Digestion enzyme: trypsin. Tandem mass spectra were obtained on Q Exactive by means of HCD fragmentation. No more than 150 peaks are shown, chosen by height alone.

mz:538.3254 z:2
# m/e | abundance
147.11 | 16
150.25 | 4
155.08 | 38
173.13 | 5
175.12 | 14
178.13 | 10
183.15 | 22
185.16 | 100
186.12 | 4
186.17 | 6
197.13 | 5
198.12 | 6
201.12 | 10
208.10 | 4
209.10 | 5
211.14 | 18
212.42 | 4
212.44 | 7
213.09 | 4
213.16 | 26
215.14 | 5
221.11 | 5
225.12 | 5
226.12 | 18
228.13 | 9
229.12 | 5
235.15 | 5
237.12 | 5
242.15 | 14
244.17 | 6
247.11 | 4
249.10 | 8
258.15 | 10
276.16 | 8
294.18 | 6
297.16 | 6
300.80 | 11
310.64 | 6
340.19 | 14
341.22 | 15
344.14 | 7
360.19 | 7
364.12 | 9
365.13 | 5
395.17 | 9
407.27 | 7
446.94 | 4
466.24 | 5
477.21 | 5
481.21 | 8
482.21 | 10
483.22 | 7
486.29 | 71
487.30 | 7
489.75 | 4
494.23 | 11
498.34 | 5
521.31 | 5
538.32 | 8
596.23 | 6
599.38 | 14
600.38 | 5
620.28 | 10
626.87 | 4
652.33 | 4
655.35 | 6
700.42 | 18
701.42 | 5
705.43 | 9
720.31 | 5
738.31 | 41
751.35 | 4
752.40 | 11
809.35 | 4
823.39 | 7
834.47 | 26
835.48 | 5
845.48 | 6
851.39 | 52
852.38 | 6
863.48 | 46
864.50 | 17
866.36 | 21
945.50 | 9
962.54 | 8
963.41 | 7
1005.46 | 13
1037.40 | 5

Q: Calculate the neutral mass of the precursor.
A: 1074.636 Da, where the mass equals 2 times (m/z − 1.00728).

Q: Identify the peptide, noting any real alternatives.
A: LVYTLPLEK, 99%

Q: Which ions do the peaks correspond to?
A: y1 (147.11) | a2 (185.16) | a2 isotope (186.17) | b2 (213.16) | y2-H2O (258.15) | y2 (276.16) | int PLE (340.19) | y4 (486.29) | y4 isotope (487.30) | y5 (599.38) | y5 isotope (600.38) | y6 (700.42) | y6 isotope (701.42) | y7-H2O (845.48) | y7 (863.48) | y8 (962.54)
Looks chimeric with: LQEALNLFK [z=2] - b2 (242.15) | y2 (294.18) | y3 (407.27) | y4 (521.31) | y6 (705.43) | y7 (834.47)